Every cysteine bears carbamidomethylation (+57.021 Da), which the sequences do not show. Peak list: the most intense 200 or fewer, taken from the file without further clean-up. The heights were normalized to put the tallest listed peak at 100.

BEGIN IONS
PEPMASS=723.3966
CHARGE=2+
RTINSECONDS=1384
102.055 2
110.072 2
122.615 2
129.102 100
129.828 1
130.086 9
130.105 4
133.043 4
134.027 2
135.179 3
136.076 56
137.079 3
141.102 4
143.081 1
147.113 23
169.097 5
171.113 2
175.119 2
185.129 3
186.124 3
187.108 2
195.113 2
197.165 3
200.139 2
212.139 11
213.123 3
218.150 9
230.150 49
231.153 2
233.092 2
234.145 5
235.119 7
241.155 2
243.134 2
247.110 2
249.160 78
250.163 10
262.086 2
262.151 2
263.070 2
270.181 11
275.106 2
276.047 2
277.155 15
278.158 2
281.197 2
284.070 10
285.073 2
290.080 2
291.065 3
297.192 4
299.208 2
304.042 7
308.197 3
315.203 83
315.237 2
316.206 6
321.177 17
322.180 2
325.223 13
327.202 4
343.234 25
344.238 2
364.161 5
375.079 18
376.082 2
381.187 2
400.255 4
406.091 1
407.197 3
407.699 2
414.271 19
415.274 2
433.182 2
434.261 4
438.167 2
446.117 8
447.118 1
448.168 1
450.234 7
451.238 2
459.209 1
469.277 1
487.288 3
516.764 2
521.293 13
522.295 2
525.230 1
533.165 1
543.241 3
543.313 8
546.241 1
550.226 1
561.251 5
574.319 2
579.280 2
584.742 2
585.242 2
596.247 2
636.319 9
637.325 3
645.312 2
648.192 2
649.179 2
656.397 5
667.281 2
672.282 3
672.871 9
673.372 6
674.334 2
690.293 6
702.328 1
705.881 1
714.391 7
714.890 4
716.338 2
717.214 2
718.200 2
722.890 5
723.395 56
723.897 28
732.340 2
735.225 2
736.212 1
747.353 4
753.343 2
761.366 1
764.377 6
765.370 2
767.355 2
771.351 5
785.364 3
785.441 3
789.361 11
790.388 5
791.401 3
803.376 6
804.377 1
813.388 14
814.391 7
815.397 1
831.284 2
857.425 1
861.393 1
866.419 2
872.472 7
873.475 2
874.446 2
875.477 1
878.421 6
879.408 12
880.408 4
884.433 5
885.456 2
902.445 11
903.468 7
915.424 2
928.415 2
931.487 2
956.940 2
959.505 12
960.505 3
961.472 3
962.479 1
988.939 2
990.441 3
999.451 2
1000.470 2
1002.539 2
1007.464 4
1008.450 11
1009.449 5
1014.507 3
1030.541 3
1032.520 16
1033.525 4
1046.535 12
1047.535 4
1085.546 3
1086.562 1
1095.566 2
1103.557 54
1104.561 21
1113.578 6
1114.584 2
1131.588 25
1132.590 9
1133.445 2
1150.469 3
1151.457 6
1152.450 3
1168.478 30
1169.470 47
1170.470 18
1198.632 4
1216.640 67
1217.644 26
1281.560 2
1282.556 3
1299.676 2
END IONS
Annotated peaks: 102.06 = immonium E, 129.10 = y1-H2O+, 130.09 = y1-NH3+, 130.11 = y1-H2O+ isotope, 141.10 = int(PA-CO), 147.11 = y1+, 169.10 = int(PA), 171.11 = int(LG), 200.14 = y2-H2O+, 212.14 = b2-H2O+, 213.12 = b2-NH3+, 218.15 = y2+, 230.15 = b2+, 231.15 = b2+ isotope, 243.13 = int(EI), 297.19 = y3-H2O+, 299.21 = int(KLG), 315.20 = y3+, 315.24 = a3+, 316.21 = y3+ isotope, 325.22 = b3-H2O+, 343.23 = b3+, 344.24 = b3+ isotope, 400.26 = b4+, 414.27 = y4+, 415.27 = y4+ isotope, 459.21 = int(SEIE), 469.28 = b5-H2O+, 487.29 = b5+, 516.76 = b10++, 543.31 = y5+, 574.32 = b6+, 656.40 = y6+, 672.87 = y13++, 673.37 = y13++ isotope, 714.39 = p-H2O++, 714.89 = p-H2O++ isotope, 723.40 = p++, 723.90 = p++ isotope, 785.44 = y7+, 790.39 = b8+, 872.47 = y8+, 873.48 = y8+ isotope, 959.51 = y9+, 960.51 = y9+ isotope, 1014.51 = b10-H2O+, 1032.52 = b10+, 1033.53 = b10+ isotope, 1046.54 = y10+, 1047.54 = y10+ isotope, 1085.55 = y11-H2O+, 1103.56 = y11+, 1104.56 = y11+ isotope, 1113.58 = b11-H2O+, 1114.58 = b11-H2O+ isotope, 1131.59 = b11+, 1132.59 = b11+ isotope, 1198.63 = y12-H2O+, 1216.64 = y12+, 1217.64 = y12+ isotope, 1299.68 = b13+
Candidates, best first:
1. TKLGSSSEIEVPAK, 99%
Chemical formula: C62H108N16O23
Calculated monoisotopic mass: 1444.7773 Da
Mass error: +0.9 ppm
Backbone bonds with an ion: 13 of 13
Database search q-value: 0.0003
Species: Homo sapiens

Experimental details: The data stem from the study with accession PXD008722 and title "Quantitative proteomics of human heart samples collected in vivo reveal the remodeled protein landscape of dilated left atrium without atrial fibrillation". The sample was prepared from Homo sapiens. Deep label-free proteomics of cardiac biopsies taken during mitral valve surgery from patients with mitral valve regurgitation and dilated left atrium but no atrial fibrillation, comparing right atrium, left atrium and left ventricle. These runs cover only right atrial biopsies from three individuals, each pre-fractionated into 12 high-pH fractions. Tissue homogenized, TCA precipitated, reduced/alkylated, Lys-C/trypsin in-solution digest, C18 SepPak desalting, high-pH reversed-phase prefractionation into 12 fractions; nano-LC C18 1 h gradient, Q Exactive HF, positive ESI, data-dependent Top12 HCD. Sample conditions: material: right atrium biopsy; clinical group: mitral valve regurgitation; fraction: 10. The protease used was trypsin. The experiment used HCD for fragmentation.